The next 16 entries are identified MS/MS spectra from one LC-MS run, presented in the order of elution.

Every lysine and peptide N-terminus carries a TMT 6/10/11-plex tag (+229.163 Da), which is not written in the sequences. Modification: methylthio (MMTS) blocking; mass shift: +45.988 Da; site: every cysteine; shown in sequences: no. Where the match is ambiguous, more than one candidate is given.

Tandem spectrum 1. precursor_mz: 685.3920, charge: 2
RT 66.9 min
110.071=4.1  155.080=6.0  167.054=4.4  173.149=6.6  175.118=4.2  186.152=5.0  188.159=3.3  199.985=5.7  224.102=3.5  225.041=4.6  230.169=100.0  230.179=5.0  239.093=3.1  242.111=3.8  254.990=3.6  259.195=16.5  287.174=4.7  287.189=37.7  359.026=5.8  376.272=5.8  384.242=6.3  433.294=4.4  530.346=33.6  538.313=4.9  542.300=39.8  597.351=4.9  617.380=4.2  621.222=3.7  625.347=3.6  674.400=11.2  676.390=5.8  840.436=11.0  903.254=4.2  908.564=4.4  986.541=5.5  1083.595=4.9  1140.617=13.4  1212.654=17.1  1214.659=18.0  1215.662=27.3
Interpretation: GPPGSAGSPGK
How sure: almost certain, 99%
Next best: none
Precursor mass error: -5.3 ppm
Cleavages seen: 9 of 10
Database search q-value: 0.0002
Measured neutral mass: 1368.769 Da
Order not shown by the fragments: P3-G4
Fragment matches:
376.272 y1
433.294 y2
530.346 y3
617.380 y4
674.400 y5
986.541 y9
1083.595 y10
542.300 y10^2
287.189 b1
384.242 b2
538.313 b4
625.347 b5
840.436 b8
259.195 a1
597.351 a5
676.390 parent-H2O^2
155.080 int PG
224.102 int PGS-H2O
242.111 int PGS
230.169 tag ion

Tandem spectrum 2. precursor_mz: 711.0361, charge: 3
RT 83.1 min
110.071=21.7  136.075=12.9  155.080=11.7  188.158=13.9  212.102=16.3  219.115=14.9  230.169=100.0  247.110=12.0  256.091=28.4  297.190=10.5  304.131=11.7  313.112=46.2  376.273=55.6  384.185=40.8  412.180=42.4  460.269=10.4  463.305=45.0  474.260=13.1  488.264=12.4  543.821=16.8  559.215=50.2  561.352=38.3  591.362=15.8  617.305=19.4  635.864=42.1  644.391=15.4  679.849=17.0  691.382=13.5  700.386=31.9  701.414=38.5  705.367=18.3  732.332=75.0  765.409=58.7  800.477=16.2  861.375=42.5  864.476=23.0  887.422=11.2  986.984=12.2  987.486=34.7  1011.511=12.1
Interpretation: GGGSEDEPSPGGLTERK
How sure: highly likely, 90%
Next best: none
Precursor mass error: -4.4 ppm
Cleavages seen: 6 of 16
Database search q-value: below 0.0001
Measured neutral mass: 2130.086 Da
Order not shown by the fragments: G1-S4, P8-S9, P10-R16
Fragment matches:
376.273 y1
543.821 y8^2
635.864 y10^2
700.386 y11^2
488.264 b4
617.305 b5
732.332 b6
861.375 b7
644.391 y3-NH3
691.382 y11-H2O^2
460.269 a4
212.102 int PGG
230.169 tag ion

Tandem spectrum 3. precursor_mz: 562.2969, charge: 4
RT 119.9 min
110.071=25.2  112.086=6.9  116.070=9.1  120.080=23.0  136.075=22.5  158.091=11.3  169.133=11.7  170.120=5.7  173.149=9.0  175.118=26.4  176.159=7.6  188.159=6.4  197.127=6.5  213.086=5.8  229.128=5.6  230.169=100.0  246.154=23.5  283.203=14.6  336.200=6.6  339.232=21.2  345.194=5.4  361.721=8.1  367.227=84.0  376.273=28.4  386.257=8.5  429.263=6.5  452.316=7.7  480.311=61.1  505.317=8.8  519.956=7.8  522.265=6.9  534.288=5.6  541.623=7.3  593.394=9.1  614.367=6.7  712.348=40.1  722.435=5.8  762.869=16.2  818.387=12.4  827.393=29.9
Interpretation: HLIETPVRYQEEFEAR
How sure: almost certain, 99%
Next best: none
Precursor mass error: -4.9 ppm
Cleavages seen: 8 of 15
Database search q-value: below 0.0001
Measured neutral mass: 2245.158 Da
Order not shown by the fragments: P6-E12, F13-E14
Fragment matches:
175.118 y1
246.154 y2
522.265 y4
712.348 y11^2
762.869 y12^2
827.393 y13^2
367.227 b1
480.311 b2
593.394 b3
722.435 b4
361.721 b4^2
158.091 y1-NH3
229.128 y2-NH3
818.387 y13-H2O^2
339.232 a1
452.316 a2
169.133 int PV-CO
197.127 int PV
110.071 imm H
112.086 imm R-NH3
120.080 imm F
136.075 imm Y
230.169 tag ion

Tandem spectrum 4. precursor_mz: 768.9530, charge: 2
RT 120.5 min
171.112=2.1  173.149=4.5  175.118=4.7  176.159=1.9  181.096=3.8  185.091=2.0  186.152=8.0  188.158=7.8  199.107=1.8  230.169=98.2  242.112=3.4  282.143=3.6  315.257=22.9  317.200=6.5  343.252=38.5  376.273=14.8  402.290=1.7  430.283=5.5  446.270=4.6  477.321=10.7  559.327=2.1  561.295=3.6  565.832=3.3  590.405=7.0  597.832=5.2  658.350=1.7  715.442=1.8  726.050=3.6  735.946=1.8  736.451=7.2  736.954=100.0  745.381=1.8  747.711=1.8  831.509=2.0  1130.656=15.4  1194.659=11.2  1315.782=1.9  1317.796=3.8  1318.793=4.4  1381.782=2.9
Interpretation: LPTTGM[+15.9949]TITK
How sure: highly likely, 90%
Next best: none
Precursor mass error: -5.5 ppm
Cleavages seen: 4 of 9
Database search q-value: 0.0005
Measured neutral mass: 1535.891 Da
Order not shown by the fragments: P2-T7
Fragment matches:
376.273 y1
477.321 y2
590.405 y3
1194.659 y9
597.832 y9^2
343.252 b1
831.509 y6-CH4SO
1130.656 y9-CH4SO
565.832 y9-CH4SO^2
315.257 a1
736.954 parent-CH4SO^2
230.169 tag ion

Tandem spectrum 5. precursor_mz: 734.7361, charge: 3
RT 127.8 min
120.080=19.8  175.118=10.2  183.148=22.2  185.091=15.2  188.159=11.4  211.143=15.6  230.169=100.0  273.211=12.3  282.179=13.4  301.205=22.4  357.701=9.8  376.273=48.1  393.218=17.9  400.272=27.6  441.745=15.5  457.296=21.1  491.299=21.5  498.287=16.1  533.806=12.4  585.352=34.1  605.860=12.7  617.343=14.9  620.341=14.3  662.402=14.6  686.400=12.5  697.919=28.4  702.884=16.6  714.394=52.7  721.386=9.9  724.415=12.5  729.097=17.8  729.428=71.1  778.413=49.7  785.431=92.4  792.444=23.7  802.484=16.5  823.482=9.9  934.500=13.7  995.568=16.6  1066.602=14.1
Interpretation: AVGQEAPLATTGVGTEDK
How sure: almost certain, 99%
Next best: none
Precursor mass error: -3.7 ppm
Cleavages seen: 14 of 17
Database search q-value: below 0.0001
Measured neutral mass: 2201.186 Da
Order not shown by the fragments: P7-L8, G12-V13
Fragment matches:
376.273 y1
491.299 y2
620.341 y3
721.386 y4
778.413 y5
934.500 y7
301.205 b1
400.272 b2
457.296 b3
585.352 b4
714.394 b5
785.431 b6
995.568 b8
1066.602 b9
273.211 a1
686.400 a5
183.148 int PL-CO
211.143 int PL
282.179 int APL
230.169 tag ion

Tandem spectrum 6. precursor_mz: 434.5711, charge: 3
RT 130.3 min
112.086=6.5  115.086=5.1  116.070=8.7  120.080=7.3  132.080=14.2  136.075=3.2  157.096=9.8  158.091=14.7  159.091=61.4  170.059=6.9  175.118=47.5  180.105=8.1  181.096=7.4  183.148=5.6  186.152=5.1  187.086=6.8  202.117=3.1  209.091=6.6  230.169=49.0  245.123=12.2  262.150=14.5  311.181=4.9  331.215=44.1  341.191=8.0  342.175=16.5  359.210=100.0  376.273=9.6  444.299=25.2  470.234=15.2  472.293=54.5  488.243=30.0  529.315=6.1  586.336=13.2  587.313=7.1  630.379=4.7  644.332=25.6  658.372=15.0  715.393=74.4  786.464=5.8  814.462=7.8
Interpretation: EIWGVEPSR
How sure: almost certain, 99%
Next best: none
Precursor mass error: -4.9 ppm
Cleavages seen: 8 of 8
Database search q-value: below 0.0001
Measured neutral mass: 1300.691 Da
Order not shown by the fragments: none
Fragment matches:
175.118 y1
262.150 y2
180.105 y3^2
488.243 y4
587.313 y5
644.332 y6
359.210 b1
472.293 b2
658.372 b3
715.393 b4
814.462 b5
158.091 y1-NH3
245.123 y2-NH3
341.191 y3-H2O
342.175 y3-NH3
470.234 y4-H2O
331.215 a1
444.299 a2
630.379 a3
786.464 a5
157.096 int GV
112.086 imm R-NH3
159.091 imm W
230.169 tag ion

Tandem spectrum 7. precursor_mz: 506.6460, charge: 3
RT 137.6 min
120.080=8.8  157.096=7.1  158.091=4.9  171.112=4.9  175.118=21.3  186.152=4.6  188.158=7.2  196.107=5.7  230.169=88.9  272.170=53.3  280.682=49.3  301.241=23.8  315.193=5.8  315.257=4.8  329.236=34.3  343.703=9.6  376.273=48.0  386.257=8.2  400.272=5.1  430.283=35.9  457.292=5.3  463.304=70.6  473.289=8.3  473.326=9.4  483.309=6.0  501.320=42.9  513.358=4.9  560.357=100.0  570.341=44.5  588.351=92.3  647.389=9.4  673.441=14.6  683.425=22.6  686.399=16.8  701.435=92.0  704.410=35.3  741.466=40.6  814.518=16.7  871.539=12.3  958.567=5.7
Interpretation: VTASLLGSPSK
How sure: almost certain, 99%
Next best: none
Precursor mass error: -4.5 ppm
Cleavages seen: 10 of 10
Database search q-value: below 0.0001
Measured neutral mass: 1516.916 Da
Order not shown by the fragments: none
Fragment matches:
376.273 y1
463.304 y2
560.357 y3
280.682 y3^2
647.389 y4
704.410 y5
329.236 b1
430.283 b2
501.320 b3
588.351 b4
701.435 b5
814.518 b6
871.539 b7
958.567 b8
272.170 y3-NH3^2
315.193 y4-H2O^2
686.399 y5-H2O
343.703 y5-H2O^2
483.309 b3-H2O
570.341 b4-H2O
683.425 b5-H2O
301.241 a1
473.326 a3
673.441 a5
171.112 int LG
230.169 tag ion

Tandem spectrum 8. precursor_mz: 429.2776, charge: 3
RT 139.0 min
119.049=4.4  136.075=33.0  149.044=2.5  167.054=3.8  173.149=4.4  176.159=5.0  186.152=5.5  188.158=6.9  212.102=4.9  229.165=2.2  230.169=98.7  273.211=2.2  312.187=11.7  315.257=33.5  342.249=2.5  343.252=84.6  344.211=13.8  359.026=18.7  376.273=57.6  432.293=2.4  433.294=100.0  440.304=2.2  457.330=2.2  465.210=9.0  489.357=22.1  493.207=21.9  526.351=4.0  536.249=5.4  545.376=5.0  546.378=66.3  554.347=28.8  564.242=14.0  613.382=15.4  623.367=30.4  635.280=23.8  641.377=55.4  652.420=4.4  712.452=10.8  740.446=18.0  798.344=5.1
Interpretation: LPNSVLGK
How sure: almost certain, 99%
Next best: none
Precursor mass error: -4.8 ppm
Cleavages seen: 7 of 7
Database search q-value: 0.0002
Measured neutral mass: 1284.811 Da
Order not shown by the fragments: none
Fragment matches:
376.273 y1
433.294 y2
546.378 y3
343.252 b1
440.304 b2
554.347 b3
641.377 b4
740.446 b5
623.367 b4-H2O
315.257 a1
526.351 a3
613.382 a4
712.452 a5
212.102 int PN
230.169 tag ion
Probable second peptide in the scan: NCAAYLK (3+, m/z 429.57): y2 489.357, b2 493.207, b3 564.242, b4 635.280, y3 652.420, b5 798.344

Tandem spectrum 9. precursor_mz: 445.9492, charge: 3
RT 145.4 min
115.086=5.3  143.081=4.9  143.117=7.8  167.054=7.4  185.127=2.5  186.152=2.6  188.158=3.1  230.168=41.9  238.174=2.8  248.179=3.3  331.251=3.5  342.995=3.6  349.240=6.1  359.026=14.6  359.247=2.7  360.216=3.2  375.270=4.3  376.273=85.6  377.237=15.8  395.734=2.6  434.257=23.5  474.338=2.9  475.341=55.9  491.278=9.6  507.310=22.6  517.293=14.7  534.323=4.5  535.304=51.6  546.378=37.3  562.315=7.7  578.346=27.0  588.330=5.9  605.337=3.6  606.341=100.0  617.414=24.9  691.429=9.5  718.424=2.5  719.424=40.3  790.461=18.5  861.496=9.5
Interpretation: FGTAIAAVK
How sure: almost certain, 99%
Next best: none
Precursor mass error: -5.2 ppm
Cleavages seen: 8 of 8
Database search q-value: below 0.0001
Measured neutral mass: 1334.826 Da
Order not shown by the fragments: none
Fragment matches:
376.273 y1
475.341 y2
238.174 y2^2
546.378 y3
617.414 y4
377.237 b1
434.257 b2
535.304 b3
606.341 b4
719.424 b5
790.461 b6
861.496 b7
359.247 y1-NH3
517.293 b3-H2O
588.330 b4-H2O
349.240 a1
507.310 a3
578.346 a4
691.429 a5
115.086 int AA-CO
143.081 int AA
185.127 int AI
230.168 tag ion

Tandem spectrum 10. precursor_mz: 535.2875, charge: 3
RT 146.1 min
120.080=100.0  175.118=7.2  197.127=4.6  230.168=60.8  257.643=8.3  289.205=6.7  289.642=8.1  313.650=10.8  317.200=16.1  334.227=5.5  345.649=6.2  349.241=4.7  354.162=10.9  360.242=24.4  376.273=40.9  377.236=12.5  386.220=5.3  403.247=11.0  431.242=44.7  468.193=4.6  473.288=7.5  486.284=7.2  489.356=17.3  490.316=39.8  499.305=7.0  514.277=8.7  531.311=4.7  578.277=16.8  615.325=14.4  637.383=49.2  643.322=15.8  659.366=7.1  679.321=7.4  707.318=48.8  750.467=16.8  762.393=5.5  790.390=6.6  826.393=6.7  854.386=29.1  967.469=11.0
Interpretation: SNM[+15.9949]EFLFNK
How sure: almost certain, 99%
Next best: none
Precursor mass error: -4.7 ppm
Cleavages seen: 8 of 8
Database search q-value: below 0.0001
Measured neutral mass: 1602.841 Da
Order not shown by the fragments: none
Fragment matches:
376.273 y1
490.316 y2
637.383 y3
750.467 y4
317.200 b1
431.242 b2
578.277 b3
707.318 b4
854.386 b5
967.469 b6
473.288 y2-NH3
514.277 b3-CH4SO
643.322 b4-CH4SO
790.390 b5-CH4SO
289.205 a1
403.247 a2
679.321 a4
826.393 a5
120.080 imm F
230.168 tag ion

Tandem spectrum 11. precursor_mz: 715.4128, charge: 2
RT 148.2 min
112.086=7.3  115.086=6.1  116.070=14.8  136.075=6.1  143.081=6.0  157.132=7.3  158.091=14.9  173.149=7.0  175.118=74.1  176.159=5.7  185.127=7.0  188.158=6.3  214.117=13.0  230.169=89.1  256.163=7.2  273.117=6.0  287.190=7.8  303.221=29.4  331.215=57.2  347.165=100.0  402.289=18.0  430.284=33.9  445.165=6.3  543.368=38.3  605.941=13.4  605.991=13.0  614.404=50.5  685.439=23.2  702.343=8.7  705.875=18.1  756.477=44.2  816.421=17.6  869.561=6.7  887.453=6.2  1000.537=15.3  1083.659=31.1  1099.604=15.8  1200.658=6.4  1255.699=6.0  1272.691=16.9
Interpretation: TVLAAAIVDGDR
How sure: almost certain, 99%
Next best: none
Precursor mass error: -2.0 ppm
Cleavages seen: 9 of 11
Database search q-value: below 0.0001
Measured neutral mass: 1428.811 Da
Order not shown by the fragments: V8-D9, G10-D11
Fragment matches:
175.118 y1
347.165 y3
816.421 y8
887.453 y9
1000.537 y10
1099.604 y11
331.215 b1
430.284 b2
543.368 b3
614.404 b4
685.439 b5
756.477 b6
869.561 b7
1083.659 b9
1255.699 b11
158.091 y1-NH3
273.117 y2-NH3
445.165 y4-NH3
303.221 a1
402.289 a2
115.086 int AA-CO
143.081 int AA
157.132 int LA-CO
185.127 int LA
214.117 int AAA
256.163 int LAA
112.086 imm R-NH3
230.169 tag ion

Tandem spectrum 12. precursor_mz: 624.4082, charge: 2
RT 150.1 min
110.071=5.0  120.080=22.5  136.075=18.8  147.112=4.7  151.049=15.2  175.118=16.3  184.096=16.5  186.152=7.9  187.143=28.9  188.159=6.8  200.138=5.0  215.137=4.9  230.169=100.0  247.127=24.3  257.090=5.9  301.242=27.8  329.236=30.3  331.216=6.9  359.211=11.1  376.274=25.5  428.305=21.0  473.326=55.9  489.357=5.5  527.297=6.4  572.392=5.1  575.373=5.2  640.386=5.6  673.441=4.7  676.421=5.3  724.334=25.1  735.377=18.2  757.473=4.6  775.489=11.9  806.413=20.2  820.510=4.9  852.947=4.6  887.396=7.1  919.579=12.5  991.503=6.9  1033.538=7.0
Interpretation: VVFTVPK
How sure: almost certain, 99%
Next best: none
Precursor mass error: -2.9 ppm
Cleavages seen: 6 of 6
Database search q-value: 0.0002
Measured neutral mass: 1246.802 Da
Order not shown by the fragments: none
Fragment matches:
376.274 y1
473.326 y2
572.392 y3
673.441 y4
820.510 y5
919.579 y6
329.236 b1
428.305 b2
575.373 b3
676.421 b4
775.489 b5
757.473 b5-H2O
301.242 a1
120.080 imm F
230.169 tag ion

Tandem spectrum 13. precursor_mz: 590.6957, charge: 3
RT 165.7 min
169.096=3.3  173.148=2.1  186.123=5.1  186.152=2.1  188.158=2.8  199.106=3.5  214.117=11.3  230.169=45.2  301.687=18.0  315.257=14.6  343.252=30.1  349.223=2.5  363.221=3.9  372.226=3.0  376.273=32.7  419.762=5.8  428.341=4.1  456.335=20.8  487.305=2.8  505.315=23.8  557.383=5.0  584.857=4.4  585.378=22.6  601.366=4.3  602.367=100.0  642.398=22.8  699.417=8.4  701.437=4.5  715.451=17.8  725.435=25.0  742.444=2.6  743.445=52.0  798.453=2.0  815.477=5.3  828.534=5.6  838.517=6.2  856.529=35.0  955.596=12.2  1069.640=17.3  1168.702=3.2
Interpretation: LLEGTIVNVPEK
How sure: almost certain, 99%
Next best: none
Precursor mass error: -2.9 ppm
Cleavages seen: 11 of 11
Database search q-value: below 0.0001
Measured neutral mass: 1769.065 Da
Order not shown by the fragments: none
Fragment matches:
376.273 y1
505.315 y2
602.367 y3
301.687 y3^2
701.437 y4
815.477 y5
343.252 b1
456.335 b2
585.378 b3
642.398 b4
743.445 b5
856.529 b6
955.596 b7
1069.640 b8
1168.702 b9
487.305 y2-H2O
798.453 y5-NH3
725.435 b5-H2O
838.517 b6-H2O
315.257 a1
428.341 a2
557.383 a3
715.451 a5
828.534 a6
186.123 int VN-CO
214.117 int VN
230.169 tag ion

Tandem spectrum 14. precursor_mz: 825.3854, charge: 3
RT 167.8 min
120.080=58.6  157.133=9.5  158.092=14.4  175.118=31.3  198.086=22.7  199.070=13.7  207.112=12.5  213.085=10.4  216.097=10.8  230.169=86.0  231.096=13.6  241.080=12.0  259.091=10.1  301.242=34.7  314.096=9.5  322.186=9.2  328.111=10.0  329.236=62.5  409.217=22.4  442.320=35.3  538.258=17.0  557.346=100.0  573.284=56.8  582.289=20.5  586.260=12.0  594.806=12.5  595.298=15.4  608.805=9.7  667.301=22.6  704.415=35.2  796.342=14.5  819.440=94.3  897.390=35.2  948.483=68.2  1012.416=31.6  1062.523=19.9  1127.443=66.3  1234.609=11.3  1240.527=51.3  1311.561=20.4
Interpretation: VIDFDENTALDDTEEESFR
How sure: almost certain, 99%
Next best: none
Precursor mass error: +0.3 ppm
Cleavages seen: 18 of 18
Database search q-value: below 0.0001
Measured neutral mass: 2473.134 Da
Order not shown by the fragments: none
Fragment matches:
175.118 y1
322.186 y2
409.217 y3
538.258 y4
667.301 y5
796.342 y6
897.390 y7
1012.416 y8
1127.443 y9
1240.527 y10
1311.561 y11
329.236 b1
442.320 b2
557.346 b3
704.415 b4
819.440 b5
948.483 b6
1062.523 b7
1234.609 b9
158.092 y1-NH3
301.242 a1
198.086 int NT-H2O
213.085 int TE-H2O
216.097 int NT
231.096 int TE
241.080 int EE-H2O
259.091 int EE
120.080 imm F
230.169 tag ion

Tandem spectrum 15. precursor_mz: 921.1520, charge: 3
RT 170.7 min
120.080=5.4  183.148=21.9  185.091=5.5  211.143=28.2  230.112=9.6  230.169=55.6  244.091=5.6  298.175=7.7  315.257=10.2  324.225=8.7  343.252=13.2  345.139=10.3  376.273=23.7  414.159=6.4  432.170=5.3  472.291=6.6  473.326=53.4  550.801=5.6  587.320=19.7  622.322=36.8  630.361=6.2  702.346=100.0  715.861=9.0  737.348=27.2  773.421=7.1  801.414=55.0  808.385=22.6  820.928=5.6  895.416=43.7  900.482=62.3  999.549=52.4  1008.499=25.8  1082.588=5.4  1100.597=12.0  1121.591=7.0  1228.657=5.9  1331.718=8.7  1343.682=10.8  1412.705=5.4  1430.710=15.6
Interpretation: IEDDVVVTQDSPLILSADCPK
How sure: almost certain, 99%
Next best: none
Precursor mass error: +0.4 ppm
Cleavages seen: 19 of 20
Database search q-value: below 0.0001
Measured neutral mass: 2760.434 Da
Order not shown by the fragments: P12-L13
Fragment matches:
376.273 y1
473.326 y2
622.322 y3
737.348 y4
808.385 y5
895.416 y6
1008.499 y7
1121.591 y8
1331.718 y10
343.252 b1
472.291 b2
587.320 b3
702.346 b4
801.414 b5
900.482 b6
999.549 b7
1100.597 b8
1228.657 b9
1343.682 b10
1430.710 b11
1082.588 b8-H2O
1412.705 b11-H2O
315.257 a1
773.421 a5
183.148 int PL-CO
185.091 int SP
211.143 int PL
230.112 int TQ
244.091 int QD
298.175 int SPL
324.225 int PLI
345.139 int TQD
432.170 int TQDS
230.169 tag ion

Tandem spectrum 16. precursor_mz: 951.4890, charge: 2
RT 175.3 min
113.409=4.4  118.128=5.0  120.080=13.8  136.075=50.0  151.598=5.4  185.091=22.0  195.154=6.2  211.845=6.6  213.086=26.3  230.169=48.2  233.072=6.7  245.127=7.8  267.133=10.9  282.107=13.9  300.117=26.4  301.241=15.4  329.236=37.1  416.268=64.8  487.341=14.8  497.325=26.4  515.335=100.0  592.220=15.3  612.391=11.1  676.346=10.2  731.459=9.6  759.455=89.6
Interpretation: VSVPFPDSYEIATTF
How sure: highly likely, 90%
Next best: none
Precursor mass error: -1.4 ppm
Cleavages seen: 6 of 14
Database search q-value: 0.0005
Measured neutral mass: 1900.963 Da
Order not shown by the fragments: P6-T13, T14-F15
Fragment matches:
267.133 y2
329.236 b1
416.268 b2
515.335 b3
612.391 b4
759.455 b5
497.325 b3-H2O
301.241 a1
487.341 a3
731.459 a5
185.091 int PD-CO
213.086 int PD
245.127 int PF
282.107 int PDS-H2O
300.117 int PDS
592.220 int PDSYE
120.080 imm F
136.075 imm Y
230.169 tag ion

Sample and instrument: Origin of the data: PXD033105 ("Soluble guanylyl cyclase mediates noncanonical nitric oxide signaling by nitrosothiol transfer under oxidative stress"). The study covers Mus musculus and Rattus norvegicus. Cleaved with trypsin. Instrument for these spectra: Q Exactive HF.